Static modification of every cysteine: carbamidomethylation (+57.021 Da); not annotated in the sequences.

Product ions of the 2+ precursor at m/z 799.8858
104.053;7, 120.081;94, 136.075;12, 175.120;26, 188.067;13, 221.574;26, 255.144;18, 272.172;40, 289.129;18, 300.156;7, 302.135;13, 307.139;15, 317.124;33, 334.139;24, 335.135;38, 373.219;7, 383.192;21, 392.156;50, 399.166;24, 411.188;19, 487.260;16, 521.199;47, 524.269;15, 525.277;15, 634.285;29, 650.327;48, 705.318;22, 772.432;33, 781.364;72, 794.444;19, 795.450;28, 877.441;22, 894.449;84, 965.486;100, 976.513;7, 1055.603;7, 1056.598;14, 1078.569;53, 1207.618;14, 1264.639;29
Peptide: (carb)-GSFGELALMYNTPR
Est. probability: 99%
Modified residues: carbamylation on the N-terminus | Chemical formula: C70H107N19O22S | Calculated mass: 1597.7559 Da | Mass error: +0.7 ppm
Peak assignments: 965.486 is y8+, 120.081 is imm(F), 894.449 is y7+, 781.364 is y6+, 1078.569 is y9+, 392.156 is b4+, 650.327 is y5+, 521.199 is b5+, 272.172 is y2+, 335.135 is b3+, 317.124 is b3-H2O+, 1264.639 is y11+, 634.285 is b6+, 175.120 is y1+, 334.139 is internal FGE, 705.318 is b7+, 255.144 is y2-NH3+, 487.260 is y4+, 307.139 is a3+, 1207.618 is y10+, 188.067 is b2+, 136.075 is imm(Y), 300.156 is internal GEL, 104.053 is imm(M), 373.219 is y3+

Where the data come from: The biological material was derived from Homo sapiens. Sample conditions: material: liver tissue; method: LC-MS/MS, Q Exactive HF. The proteins underwent trypsin digestion. Ions fragmented via HCD.